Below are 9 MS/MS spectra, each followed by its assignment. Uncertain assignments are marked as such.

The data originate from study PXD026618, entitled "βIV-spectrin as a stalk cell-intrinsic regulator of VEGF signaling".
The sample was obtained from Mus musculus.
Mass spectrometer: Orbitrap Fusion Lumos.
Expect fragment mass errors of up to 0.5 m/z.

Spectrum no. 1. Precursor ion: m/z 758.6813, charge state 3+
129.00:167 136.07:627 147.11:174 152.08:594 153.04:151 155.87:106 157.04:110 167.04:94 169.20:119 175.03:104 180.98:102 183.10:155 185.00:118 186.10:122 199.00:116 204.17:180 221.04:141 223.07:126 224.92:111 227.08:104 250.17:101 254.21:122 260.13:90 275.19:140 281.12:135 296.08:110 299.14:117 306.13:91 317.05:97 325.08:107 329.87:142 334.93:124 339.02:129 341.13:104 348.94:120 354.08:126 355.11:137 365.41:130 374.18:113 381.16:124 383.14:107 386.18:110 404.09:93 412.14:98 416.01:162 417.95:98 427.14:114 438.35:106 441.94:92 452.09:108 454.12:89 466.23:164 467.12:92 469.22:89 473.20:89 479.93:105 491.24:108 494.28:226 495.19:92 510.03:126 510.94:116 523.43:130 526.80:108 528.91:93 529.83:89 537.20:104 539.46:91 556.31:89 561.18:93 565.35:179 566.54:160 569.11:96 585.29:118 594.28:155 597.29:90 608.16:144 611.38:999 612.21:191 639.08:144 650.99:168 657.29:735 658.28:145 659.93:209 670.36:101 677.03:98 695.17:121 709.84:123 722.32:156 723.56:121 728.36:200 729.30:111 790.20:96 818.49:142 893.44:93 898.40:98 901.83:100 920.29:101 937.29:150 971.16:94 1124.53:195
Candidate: S(+79.97)QGGGDSVSPTPPEGLAPGVEAGK
How sure: 45%
Runners-up: SQGGGDSVS(+79.97)PTPPEGLAPGVEAGK [30%]; SQGGGDSVSPT(+79.97)PPEGLAPGVEAGK [10%]; SQGGGDS(+79.97)VSPTPPEGLAPGVEAGK [10%]
Interpreted peaks for the first candidate:
- 147.11: y1
- 204.17: y2
- 275.19: y3
- 657.29: y7
- 728.36: y8
- 898.40: y10
- 1124.53: y12
- 611.38: y13^2
- 296.08: b2
- 186.10: y2-18
- 386.18: y4-18
- 526.80: b12-98^2
- 325.08: a3
- 658.28: y7 isotope
- 729.30: y8 isotope

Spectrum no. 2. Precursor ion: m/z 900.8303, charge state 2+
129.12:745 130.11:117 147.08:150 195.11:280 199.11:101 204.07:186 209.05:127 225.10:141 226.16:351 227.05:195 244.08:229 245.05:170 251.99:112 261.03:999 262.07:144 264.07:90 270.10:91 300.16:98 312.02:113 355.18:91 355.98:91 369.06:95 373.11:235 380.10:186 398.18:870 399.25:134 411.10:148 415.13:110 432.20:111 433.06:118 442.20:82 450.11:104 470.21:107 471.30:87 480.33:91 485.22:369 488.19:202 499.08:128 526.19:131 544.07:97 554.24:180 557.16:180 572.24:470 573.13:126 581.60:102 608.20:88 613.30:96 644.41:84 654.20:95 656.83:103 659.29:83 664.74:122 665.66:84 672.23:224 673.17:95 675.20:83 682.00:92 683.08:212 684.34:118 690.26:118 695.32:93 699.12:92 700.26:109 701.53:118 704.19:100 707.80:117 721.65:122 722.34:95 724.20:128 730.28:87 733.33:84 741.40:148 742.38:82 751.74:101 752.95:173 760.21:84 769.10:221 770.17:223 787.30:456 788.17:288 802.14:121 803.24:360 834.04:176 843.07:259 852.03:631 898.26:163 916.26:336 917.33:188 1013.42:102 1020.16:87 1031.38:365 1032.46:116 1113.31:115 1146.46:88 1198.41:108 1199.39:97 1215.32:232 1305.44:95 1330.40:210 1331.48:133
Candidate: KDEDS(+79.97)DDESQSSHGGK
How sure: 95%
Elemental formula: C65H102N21O37P
Interpreted peaks:
- 147.08: y1
- 204.07: y2
- 261.03: y3
- 398.18: y4
- 485.22: y5
- 572.24: y6
- 700.26: y7
- 787.30: y8
- 1031.38: y10
- 1146.46: y11
- 244.08: b2
- 373.11: b3
- 488.19: b4
- 770.17: b6
- 129.12: y1-18
- 554.24: y6-18
- 1013.42: y10-18
- 1330.40: y13-98
- 226.16: b2-18
- 355.18: b3-18
- 470.21: b4-18
- 557.16: b5-98
- 672.23: b6-98
- 1305.44: b12-98
- 916.26: b8-98 or y9
- 852.03: parent-98^2
- 399.25: y4 isotope
- 573.13: y6 isotope
- 673.17: b6-98 isotope
- 788.17: y8 isotope
- 1032.46: y10 isotope
- 1331.48: y13-98 isotope

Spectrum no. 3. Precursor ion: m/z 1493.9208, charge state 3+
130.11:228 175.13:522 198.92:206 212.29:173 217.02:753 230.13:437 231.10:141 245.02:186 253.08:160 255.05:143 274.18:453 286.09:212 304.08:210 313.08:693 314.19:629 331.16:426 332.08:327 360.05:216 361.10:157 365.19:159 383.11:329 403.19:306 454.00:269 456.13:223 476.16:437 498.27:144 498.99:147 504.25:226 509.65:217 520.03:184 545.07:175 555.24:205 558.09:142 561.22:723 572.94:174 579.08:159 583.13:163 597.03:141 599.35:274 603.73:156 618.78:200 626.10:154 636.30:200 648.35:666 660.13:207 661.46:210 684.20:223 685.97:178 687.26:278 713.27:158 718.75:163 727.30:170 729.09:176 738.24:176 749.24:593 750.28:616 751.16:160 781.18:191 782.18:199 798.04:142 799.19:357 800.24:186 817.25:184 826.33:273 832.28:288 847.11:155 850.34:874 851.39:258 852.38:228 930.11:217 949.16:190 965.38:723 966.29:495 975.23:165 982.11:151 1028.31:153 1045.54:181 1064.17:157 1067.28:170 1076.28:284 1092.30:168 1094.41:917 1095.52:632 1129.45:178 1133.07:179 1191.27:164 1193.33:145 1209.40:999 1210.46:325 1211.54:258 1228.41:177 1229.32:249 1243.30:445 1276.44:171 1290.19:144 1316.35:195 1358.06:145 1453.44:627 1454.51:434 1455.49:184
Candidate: no confident match

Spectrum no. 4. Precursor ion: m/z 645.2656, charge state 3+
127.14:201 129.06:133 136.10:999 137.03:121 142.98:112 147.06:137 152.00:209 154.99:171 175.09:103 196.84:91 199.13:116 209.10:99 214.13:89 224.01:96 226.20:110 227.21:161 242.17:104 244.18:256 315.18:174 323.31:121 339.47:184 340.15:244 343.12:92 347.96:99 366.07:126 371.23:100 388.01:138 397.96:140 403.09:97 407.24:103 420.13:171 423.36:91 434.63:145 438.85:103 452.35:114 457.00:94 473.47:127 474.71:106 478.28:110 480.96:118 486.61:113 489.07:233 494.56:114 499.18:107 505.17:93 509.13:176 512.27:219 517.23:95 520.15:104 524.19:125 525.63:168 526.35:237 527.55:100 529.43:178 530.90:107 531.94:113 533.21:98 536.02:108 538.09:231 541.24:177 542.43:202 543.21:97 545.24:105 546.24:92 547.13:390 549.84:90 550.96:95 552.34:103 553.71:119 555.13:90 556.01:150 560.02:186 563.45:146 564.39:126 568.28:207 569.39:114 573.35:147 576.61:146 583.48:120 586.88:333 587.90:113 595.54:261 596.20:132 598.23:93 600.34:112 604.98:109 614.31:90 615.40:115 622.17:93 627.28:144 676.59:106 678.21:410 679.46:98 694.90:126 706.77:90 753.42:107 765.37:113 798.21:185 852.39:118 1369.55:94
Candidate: GPSPEGSSS(+79.97)SESSPEHAPK
How sure: 25%
Runners-up: GPSPEGSSSS(+79.97)ESSPEHAPK [25%]; GPS(+79.97)PEGSSSSESSPEHAPK [25%]; GPSPEGS(+79.97)SSSESSPEHAPK [5%]
Interpreted peaks for the first candidate:
- 147.06: y1
- 244.18: y2
- 315.18: y3
- 452.35: y4
- 678.21: y6
- 765.37: y7
- 852.39: y8
- 154.99: b2
- 242.17: b3
- 129.06: y1-18
- 127.14: a2
- 214.13: a3
- 798.21: y15^2 or y16-98^2

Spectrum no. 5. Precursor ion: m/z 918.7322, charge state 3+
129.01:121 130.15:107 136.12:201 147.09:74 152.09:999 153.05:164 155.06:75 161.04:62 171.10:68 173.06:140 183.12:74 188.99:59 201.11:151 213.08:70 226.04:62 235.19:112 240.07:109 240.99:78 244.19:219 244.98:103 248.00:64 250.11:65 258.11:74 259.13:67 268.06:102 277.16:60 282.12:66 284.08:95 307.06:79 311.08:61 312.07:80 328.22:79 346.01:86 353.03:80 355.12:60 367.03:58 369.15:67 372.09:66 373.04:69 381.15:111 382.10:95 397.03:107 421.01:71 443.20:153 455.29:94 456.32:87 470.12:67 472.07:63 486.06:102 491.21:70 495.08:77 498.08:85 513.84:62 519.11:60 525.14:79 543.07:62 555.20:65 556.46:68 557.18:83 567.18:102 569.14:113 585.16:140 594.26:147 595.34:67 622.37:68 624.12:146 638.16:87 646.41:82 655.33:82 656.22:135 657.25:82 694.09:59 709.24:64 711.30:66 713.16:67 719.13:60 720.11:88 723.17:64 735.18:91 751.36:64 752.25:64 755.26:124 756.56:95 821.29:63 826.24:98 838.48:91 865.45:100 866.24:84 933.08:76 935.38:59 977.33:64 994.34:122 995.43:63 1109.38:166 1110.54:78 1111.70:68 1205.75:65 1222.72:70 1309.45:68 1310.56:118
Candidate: unassigned

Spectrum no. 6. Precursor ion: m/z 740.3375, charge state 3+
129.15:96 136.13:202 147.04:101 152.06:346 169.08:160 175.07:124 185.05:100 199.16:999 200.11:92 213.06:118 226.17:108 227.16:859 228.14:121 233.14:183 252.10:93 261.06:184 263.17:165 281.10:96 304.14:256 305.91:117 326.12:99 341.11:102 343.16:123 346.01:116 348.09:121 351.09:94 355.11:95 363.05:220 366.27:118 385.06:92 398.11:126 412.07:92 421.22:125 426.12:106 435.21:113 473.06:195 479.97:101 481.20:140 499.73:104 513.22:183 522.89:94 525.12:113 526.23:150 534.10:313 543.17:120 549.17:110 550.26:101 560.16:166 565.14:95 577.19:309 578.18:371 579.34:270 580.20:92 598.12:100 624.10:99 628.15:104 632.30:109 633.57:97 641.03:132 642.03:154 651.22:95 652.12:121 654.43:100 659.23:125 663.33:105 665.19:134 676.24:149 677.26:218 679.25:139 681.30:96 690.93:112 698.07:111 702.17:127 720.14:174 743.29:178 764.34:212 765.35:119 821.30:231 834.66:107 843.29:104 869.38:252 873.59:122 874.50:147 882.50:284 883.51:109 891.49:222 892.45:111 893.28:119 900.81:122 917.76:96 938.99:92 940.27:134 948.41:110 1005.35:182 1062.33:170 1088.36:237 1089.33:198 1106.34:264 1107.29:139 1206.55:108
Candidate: ILLPNNNHVTS(+79.97)DTGETEER
How sure: 70%
Runners-up: ILLPNNNHVT(+79.97)SDTGETEER [25%]; ILLPNNNHVTSDT(+79.97)GETEER [5%]
Interpreted peaks for the first candidate:
- 175.07: y1
- 304.14: y2
- 534.10: y4
- 663.33: y5
- 720.14: y6
- 821.30: y7
- 940.27: y16^2
- 227.16: b2
- 199.16: a2
- 665.19: b6 or y17^3

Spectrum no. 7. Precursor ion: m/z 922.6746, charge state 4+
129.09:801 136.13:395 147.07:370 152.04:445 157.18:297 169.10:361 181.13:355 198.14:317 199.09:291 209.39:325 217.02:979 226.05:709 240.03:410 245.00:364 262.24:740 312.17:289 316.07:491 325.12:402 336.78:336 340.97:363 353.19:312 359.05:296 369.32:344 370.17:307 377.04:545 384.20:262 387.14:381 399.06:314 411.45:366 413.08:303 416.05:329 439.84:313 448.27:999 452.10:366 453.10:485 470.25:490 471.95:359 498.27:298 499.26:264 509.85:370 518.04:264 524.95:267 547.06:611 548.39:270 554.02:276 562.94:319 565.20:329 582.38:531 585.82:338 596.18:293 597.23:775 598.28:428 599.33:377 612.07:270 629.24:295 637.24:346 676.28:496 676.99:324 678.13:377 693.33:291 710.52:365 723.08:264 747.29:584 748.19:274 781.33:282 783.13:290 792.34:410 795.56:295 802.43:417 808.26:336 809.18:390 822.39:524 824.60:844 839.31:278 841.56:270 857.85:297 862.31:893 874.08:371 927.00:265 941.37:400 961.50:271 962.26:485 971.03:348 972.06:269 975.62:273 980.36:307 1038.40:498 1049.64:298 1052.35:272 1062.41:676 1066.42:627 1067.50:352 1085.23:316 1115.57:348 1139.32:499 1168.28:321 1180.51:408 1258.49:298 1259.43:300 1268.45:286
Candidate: DEPVRPDQETQQPQVQEKES(+79.97)PVTVDAEVADDK with an M+1 precursor
How sure: 90%
Elemental formula: C150H241N42O64P
Interpreted peaks:
- 147.07: y1
- 377.04: y3
- 448.27: y4
- 547.06: y5
- 676.28: y6
- 747.29: y7
- 862.31: y8
- 1062.41: y10
- 1258.49: y12
- 723.08: y19^3
- 245.00: b2
- 597.23: b5
- 1066.42: b9
- 129.09: y1-18
- 359.05: y3-18
- 857.85: y16-98^2
- 217.02: a2
- 781.33: a7
- 961.50: y9 or y17-18^2
- 748.19: y7 isotope
- 1067.50: b9 isotope

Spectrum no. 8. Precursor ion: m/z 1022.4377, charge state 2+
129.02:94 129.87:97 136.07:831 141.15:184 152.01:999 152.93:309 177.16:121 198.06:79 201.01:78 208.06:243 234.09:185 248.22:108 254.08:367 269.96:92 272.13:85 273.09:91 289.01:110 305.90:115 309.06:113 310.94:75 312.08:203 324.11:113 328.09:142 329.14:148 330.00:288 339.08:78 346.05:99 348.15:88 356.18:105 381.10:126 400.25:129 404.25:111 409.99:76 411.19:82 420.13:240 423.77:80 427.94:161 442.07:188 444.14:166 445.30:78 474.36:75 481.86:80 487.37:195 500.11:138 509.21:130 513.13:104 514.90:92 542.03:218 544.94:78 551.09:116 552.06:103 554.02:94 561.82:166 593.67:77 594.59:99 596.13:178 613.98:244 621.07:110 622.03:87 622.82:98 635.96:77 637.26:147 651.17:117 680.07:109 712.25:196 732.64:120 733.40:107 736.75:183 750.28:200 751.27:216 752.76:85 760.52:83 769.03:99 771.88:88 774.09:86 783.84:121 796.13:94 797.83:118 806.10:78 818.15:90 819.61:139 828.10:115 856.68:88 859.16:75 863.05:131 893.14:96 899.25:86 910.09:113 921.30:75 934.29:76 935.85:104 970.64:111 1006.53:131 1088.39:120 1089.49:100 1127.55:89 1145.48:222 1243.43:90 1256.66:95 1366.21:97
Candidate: ASLQSGQEGPGDS(+79.97)PGSQFSK
How sure: 98%
Elemental formula: C81H127N24O36P
Interpreted peaks:
- 234.09: y2
- 381.10: y3
- 509.21: y4
- 596.13: y5
- 750.28: y7
- 593.67: y11^2
- 1243.43: y12
- 272.13: b3
- 400.25: b4
- 487.37: b5
- 1127.55: b12
- 129.02: y1-18
- 899.25: y8-18
- 934.29: y9-98
- 1088.39: y11-98
- 1145.48: y12-98
- 141.15: b2-18
- 254.08: b3-18

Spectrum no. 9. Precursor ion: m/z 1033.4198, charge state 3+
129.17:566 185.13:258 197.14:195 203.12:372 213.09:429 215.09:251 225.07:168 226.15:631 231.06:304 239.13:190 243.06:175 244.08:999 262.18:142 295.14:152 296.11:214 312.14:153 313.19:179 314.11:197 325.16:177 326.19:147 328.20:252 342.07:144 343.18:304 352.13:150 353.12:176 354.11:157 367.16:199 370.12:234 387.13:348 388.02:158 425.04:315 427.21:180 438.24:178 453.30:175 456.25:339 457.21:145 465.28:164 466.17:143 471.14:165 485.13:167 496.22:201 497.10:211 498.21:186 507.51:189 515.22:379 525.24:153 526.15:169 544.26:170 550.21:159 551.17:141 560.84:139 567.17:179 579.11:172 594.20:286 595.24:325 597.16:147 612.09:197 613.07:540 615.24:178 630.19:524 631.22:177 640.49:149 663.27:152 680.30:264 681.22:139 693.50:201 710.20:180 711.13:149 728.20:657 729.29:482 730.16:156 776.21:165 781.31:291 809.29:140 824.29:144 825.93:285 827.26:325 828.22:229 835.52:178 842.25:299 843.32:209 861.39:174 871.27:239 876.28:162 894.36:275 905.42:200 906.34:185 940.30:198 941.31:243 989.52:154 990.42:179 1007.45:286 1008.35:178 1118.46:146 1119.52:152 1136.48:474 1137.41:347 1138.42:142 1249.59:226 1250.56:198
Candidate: GSSPDVHTLLEITEES(+79.97)DAVLVDKS(+79.97)DS(+79.97)D
How sure: 60%
Runners-up: GSSPDVHTLLEIT(+79.97)EESDAVLVDKS(+79.97)DS(+79.97)D [40%]
Interpreted peaks for the first candidate:
- 711.13: y5
- 680.30: b7
- 781.31: b8
- 894.36: b9
- 1007.45: b10
- 1136.48: b11
- 1249.59: b12
- 728.20: y6-98
- 827.26: y7-98
- 940.30: y8-98
- 1118.46: b11-18
- 515.22: a6
- 825.93: y14-98^2 or y6
- 876.28: y15-98^2 or b9-18
- 681.22: b7 isotope
- 1008.35: b10 isotope
- 1250.56: b12 isotope